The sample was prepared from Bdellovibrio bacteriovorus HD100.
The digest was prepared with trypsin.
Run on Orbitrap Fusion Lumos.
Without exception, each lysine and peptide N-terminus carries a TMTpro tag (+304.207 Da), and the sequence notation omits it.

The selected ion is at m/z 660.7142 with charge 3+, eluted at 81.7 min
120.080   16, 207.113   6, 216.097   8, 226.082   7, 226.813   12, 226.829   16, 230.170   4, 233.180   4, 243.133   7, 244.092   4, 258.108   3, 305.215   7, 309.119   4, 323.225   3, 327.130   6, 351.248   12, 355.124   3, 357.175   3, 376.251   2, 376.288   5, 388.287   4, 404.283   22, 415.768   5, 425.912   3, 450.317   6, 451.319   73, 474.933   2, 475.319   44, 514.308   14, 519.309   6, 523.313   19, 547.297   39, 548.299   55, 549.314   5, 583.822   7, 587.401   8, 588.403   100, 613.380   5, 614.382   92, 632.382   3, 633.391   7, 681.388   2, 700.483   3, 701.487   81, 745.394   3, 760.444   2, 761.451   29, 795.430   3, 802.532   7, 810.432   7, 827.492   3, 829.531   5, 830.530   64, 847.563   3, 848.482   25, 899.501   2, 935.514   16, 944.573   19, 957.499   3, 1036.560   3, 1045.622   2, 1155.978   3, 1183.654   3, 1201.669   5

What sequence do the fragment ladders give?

The precursor ion at m/z 660.7142 carries charge 3+, so its neutral mass is 1979.121 Da.

y ions in order from the C-terminus, measured from water plus a proton (19.018):
y1 451.319: +432.301 = K(+304.21)
y2 614.382: +163.063 = Y
y3 761.451: +147.069 = F
y4 848.482: +87.031 = S
y5 935.514: +87.032 = S
y6 1036.560: +101.046 = T
From the last y ion to the whole peptide (MH+): 943.57 = an open gap

b series, N-terminal residue first, counted from a proton (1.007):
b1 404.283: +403.276 = V with the terminal +304.21
b2 475.319: +71.036 = A
b3 588.403: +113.084 = L/I
b4 701.487: +113.084 = L/I
b5 830.530: +129.043 = E
b6 944.573: +114.043 = N
b7 1045.622: +101.049 = T

The sequence assigned to this spectrum is VALLENTSSFYK, and its computed mass is 1979.122 Da. The masses do not tell L from I, so that choice is not read from the ladders.

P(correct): 99%
Interpreted peaks: 120.080: immonium F, 216.097: internal-NT, 226.082: internal-EN-H2O, 243.133: internal-LE, 244.092: internal-EN, 305.215: cleaved tag, 357.175: internal-LEN, 376.288: a1, 404.283: b1, 451.319: y1, 475.319: b2, 588.403: b3, 614.382: y2, 701.487: b4, 761.451: y3, 802.532: a5, 830.530: b5, 848.482: y4, 935.514: y5, 944.573: b6, 1036.560: y6, 1045.622: b7, 1201.669: b9-H2O